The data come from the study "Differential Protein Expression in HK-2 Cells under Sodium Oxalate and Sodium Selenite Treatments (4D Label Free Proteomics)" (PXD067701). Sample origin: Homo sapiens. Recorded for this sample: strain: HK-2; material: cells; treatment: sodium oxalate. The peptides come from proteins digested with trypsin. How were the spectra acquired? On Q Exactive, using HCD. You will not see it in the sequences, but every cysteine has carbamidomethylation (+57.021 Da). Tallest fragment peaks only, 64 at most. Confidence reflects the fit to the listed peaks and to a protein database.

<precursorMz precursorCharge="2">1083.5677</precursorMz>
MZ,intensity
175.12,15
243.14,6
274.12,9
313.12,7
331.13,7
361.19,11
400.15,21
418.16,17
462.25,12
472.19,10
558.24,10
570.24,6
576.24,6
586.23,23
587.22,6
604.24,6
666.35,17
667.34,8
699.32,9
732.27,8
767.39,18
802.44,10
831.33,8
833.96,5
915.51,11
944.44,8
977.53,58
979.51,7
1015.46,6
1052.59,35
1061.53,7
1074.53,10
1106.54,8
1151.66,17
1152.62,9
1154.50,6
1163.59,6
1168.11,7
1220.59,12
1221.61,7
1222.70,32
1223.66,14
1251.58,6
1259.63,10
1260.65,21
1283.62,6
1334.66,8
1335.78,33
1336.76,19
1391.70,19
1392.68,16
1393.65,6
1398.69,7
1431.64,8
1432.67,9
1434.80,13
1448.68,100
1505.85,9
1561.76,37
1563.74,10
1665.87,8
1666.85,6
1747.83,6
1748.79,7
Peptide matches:
1. DEQGACAVLAVHLNTLLGER | 90%
Modified residues: only the fixed ones
Molecular formula: C91H152N28O31S
Precursor mass error: +14.3 ppm
Bond coverage: 9 of 19
From protein: Macrophage-capping protein (CAPG, P40121)
Protein positions: 72-91
Peak annotations: {"b15-H2O+": 1561.76, "y9+": 1052.59, "y12+": 1335.78, "y11+": 1222.70, "y10+": 1151.66, "y1+": 175.12, "y8+": 915.51, "precursor-H2O++": 1074.53, "y7+": 802.44, "y14+": 1505.85, "b8+": 831.33, "b7+": 732.27, "b12+": 1251.58, "b10+": 1015.46}